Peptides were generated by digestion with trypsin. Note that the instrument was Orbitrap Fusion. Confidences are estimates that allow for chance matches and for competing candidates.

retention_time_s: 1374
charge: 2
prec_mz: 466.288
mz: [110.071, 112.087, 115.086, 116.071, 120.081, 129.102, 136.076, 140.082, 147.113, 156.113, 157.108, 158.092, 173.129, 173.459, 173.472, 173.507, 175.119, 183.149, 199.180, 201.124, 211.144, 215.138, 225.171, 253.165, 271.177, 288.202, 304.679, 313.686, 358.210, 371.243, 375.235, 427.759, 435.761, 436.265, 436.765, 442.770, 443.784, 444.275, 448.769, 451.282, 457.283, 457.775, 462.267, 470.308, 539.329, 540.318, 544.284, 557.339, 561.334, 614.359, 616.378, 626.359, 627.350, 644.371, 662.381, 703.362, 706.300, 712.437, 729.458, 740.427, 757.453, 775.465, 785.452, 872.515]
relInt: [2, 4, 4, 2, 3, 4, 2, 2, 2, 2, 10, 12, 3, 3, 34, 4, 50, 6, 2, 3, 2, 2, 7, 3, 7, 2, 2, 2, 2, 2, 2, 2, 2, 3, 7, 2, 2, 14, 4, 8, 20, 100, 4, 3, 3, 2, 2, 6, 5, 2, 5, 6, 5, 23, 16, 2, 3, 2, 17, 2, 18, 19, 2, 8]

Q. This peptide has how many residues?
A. Number of residues: 8.

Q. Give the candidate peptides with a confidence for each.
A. RLTVSSLR
Probability: 99%
Not ruled out: none

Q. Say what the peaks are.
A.
ion	m/z
imm(R-NH3)	112.087
y1-H2O+	157.108
y1-NH3+	158.092
internal TV-CO	173.129
y1+	175.119
internal TV	201.124
internal LT	215.138
b2-NH3+	253.165
y2-NH3+	271.177
y2+	288.202
b6-H2O++	313.686
y3-NH3+	358.210
b3+	371.243
y3+	375.235
prec-H2O++	457.283
prec-NH3++	457.775
y4+	462.267
b4+	470.308
b5-H2O+	539.329
b5-NH3+	540.318
b5+	557.339
y5+	561.334
a6+	616.378
b6-H2O+	626.359
b6-NH3+	627.350
b6+	644.371
y6+	662.381
a7+	729.458
b7-NH3+	740.427
b7+	757.453
y7+	775.465

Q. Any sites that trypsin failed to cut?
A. 1 missed: after R1.